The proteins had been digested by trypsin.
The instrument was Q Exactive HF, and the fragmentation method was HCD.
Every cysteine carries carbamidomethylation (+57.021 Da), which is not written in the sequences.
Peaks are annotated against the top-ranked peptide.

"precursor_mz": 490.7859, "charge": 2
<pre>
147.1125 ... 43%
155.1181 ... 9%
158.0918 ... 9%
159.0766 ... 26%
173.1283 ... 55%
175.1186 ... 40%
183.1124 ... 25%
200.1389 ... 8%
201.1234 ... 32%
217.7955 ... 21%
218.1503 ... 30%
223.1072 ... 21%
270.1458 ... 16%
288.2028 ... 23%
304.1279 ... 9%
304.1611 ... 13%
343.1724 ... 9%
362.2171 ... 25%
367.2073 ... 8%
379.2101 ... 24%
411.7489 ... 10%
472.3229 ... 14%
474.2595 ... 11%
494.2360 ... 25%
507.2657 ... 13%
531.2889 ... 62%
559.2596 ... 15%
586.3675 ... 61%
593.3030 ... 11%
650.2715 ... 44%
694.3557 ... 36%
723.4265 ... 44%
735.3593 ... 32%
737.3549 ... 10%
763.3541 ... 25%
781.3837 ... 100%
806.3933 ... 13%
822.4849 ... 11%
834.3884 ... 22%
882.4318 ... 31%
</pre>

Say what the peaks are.
175.1186 = y1, 288.2028 = y2, 472.3229 = y4, 586.3675 = y5, 723.4265 = y6, 362.2171 = y6 2+, 822.4849 = y7, 411.7489 = y7 2+, 159.0766 = b2, 158.0918 = y1-NH3

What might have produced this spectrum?
SAVHNLALR [99%]
Probable co-eluting peptide: QDGSVDFGR/2 at m/z 490.73, with 379.2101 = y3, 494.2360 = y4, 593.3030 = y5, 737.3549 = y7